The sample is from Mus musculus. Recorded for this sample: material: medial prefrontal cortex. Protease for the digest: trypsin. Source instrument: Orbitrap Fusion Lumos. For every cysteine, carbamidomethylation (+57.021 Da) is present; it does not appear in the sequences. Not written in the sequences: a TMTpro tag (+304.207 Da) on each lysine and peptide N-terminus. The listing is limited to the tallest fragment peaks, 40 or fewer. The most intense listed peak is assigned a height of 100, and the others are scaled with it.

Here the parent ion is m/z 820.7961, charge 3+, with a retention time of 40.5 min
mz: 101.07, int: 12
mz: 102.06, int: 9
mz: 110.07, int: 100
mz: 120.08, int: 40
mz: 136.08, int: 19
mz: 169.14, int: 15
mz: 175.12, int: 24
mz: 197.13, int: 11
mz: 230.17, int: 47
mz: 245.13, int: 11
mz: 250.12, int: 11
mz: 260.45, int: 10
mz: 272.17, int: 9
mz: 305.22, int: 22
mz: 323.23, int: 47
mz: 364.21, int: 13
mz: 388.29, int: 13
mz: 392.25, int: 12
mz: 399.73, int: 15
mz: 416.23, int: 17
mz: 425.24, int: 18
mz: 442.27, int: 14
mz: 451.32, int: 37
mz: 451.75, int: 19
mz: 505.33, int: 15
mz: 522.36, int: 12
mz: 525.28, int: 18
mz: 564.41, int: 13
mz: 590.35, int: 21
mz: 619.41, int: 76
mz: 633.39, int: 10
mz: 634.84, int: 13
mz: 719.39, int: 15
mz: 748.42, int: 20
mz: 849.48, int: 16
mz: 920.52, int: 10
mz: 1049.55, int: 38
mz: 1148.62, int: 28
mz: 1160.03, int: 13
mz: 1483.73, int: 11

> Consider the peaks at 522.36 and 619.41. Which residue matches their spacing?
Delta = 97.05; match: proline (P) (residue mass 97.05).

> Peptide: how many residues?
The peptide has 17 residues.

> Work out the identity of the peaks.
451.32 is y1 +K; 522.36 is y2 +A; 619.41 is y3 +P; 392.25 is b1 +S; 505.33 is b2 +L; 633.39 is b3 +Q; 748.42 is b4 +D; 849.48 is b5 +T; 920.52 is b6 +A; 1049.55 is b7 +E; 1148.62 is b8 +V; 101.07 is immonium Q; 102.06 is immonium E; 110.07 is immonium H; 305.22 is tag ion

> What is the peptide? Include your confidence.
SLQDTAEVLSLENHPAK (0.99)

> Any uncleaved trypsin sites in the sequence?
There are none.

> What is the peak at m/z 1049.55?
Assignment for m/z 1049.55: b7, i.e. the first 7 residues (SLQDTAE), charge 1+.